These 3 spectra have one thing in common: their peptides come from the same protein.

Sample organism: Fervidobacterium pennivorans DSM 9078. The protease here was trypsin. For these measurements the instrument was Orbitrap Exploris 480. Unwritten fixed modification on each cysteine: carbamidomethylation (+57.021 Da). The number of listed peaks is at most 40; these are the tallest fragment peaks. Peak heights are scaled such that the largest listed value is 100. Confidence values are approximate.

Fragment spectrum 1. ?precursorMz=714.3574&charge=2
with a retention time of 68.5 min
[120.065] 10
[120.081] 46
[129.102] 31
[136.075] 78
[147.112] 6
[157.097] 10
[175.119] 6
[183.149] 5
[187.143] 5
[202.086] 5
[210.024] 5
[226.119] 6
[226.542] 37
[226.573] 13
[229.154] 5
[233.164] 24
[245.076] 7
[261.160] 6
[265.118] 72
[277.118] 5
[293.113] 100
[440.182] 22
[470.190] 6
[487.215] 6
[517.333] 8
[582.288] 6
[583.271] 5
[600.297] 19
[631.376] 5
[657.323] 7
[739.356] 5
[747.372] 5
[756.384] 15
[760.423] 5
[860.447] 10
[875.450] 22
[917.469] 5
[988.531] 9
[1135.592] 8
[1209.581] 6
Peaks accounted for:
y1	120.07
y5	517.33
y6	631.38
y7	760.42
y8	875.45
y9	988.53
y10	1135.59
b2	293.11
b3	440.18
b10	1209.58
a2	265.12
int. GV-CO	129.10
int. GV	157.10
int. FI-CO	233.16
int. DE	245.08
int. FI	261.16
int. EF	277.12
int. DENK	487.22
immonium F	120.08
immonium Y	136.08
Match: YEFIDENKIGVT 0.99

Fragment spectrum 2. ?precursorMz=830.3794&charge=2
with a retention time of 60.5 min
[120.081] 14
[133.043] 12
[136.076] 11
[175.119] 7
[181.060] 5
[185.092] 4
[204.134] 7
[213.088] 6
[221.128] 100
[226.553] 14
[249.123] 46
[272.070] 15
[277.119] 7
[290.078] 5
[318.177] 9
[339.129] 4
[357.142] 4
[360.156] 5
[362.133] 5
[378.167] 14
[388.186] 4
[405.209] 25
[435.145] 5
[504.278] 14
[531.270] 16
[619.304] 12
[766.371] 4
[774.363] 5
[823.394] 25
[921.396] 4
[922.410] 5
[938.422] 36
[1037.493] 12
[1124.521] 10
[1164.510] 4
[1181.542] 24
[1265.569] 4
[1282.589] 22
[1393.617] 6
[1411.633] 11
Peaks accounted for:
y2	204.13
y3	318.18
y4	405.21
y5	504.28
y6	619.30
y7	766.37
y8	823.39
y9	938.42
y10	1037.49
y11	1124.52
y12	1181.54
y13	1282.59
y14	1411.63
b2	249.12
b3	378.17
y4-NH3	388.19
y9-NH3	921.40
y12-NH3	1164.51
y13-NH3	1265.57
y14-H2O	1393.62
b3-H2O	360.16
a2	221.13
int. FE	277.12
immonium F	120.08
Match: TFETGSVDGFDVSNGK 0.99

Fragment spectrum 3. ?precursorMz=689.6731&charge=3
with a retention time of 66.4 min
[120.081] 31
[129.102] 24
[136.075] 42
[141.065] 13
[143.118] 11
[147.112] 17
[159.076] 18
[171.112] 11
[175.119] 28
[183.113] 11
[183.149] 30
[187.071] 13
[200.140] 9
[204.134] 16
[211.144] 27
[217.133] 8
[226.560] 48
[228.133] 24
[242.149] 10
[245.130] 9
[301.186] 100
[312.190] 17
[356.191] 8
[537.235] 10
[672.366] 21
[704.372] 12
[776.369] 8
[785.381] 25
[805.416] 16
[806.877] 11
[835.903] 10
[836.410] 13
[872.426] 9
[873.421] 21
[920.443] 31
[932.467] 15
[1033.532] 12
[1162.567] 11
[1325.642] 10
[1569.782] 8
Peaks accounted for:
y1	175.12
y7	704.37
y8	805.42
y9	920.44
y10	1033.53
y11	1162.57
y12	1325.64
y14(2+)	785.38
y15(2+)	835.90
b2	187.07
y14-H2O(2+)	776.37
y17-NH3(2+)	932.47
a2	159.08
int. PLT	312.19
int. PFYE	537.24
immonium F	120.08
immonium Y	136.08
y15(2+) iso1	836.41
Match: GEPLTPFYEIDTSGGEAKR 0.99

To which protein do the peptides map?
Dipeptidyl aminopeptidase/acylaminoacyl peptidase (Ferpe_1527, H9UDK2).

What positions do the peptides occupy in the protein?
GEPLTPFYEIDTSGGEAKR (92-110), TFETGSVDGFDVSNGK (353-368), YEFIDENKIGVT (511-522).

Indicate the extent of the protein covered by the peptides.
That is 47 of 668 residues, so 7%.